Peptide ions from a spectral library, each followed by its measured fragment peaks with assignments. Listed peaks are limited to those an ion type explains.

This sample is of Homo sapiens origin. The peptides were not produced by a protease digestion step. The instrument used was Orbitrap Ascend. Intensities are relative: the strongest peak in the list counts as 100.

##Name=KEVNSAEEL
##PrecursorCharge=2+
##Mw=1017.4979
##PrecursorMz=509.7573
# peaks
132.102,60.1[y1] 141.066,23.6[SA-H2O internal] 159.077,21.6[SA internal] 201.088,5.7[AE internal] 240.135,16.6[b2-H2O] 241.082,9.8[EE-H2O internal] 243.134,86.7[y2-H2O] 258.145,10.4[b2]
259.093,8.0[EE internal] 288.119,4.7[SAE internal] 339.203,9.1[b3-H2O] 357.214,37.4[b3] 454.229,4.6[b4-NH3] 540.279,10.2[b5-H2O] 558.289,21.0[b5] 611.313,5.5[b6-H2O]
612.300,13.0[b6-NH3] 629.326,37.1[b6] 730.374,6.8[a7] 740.354,17.4[b7-H2O] 741.348,20.6[b7-NH3] 758.369,100.0[b7] 859.416,5.1[a8] 869.404,11.5[b8-H2O]
887.412,77.5[b8]
Confidence: high

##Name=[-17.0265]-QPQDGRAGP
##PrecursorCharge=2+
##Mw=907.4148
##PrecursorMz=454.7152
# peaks
116.071,44.8[y1] 173.093,27.9[y2] 181.097,34.7[a2] 191.082,10.3[b2-H2O] 209.092,55.7[b2] 226.119,6.4[y3-H2O] 228.148,7.0[RA internal] 244.093,7.9[QD internal]
244.129,13.1[y3] 319.141,6.3[b3-H2O] 337.151,45.8[b3] 341.668,25.0[y7-H2O²⁺] 400.232,6.9[y4] 457.252,88.0[y5] 554.273,14.2[y6-H2O] 572.280,100.0[y6]
665.302,44.7[b6] 682.329,12.4[y7-H2O] 683.311,62.7[y7-NH3] 700.337,41.6[y7] 793.359,26.7[b8]
Confidence: high

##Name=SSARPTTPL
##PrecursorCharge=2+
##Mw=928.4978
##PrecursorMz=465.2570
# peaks
132.102,4.8[y1] 147.076,3.5[a2] 229.155,100.0[y2] 254.161,3.0[RP internal] 330.203,2.2[y3] 342.176,2.9[b7-H2O²⁺] 402.209,9.5[b4] 600.310,6.7[b6]
673.362,43.1[a7] 683.348,36.9[b7-H2O] 701.358,92.3[b7] 755.443,13.3[y7] 780.398,3.2[b8-H2O]
Confidence: high

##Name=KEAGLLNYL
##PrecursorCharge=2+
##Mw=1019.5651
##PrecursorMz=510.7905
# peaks
132.102,46.1[y1] 136.076,100.0[immonium Y] 295.165,31.6[y2] 499.289,51.3[b5] 584.376,7.0[a6] 612.372,43.3[b6] 709.389,39.1[b7-NH3] 726.415,97.0[b7]
889.475,40.6[b8]
Confidence: high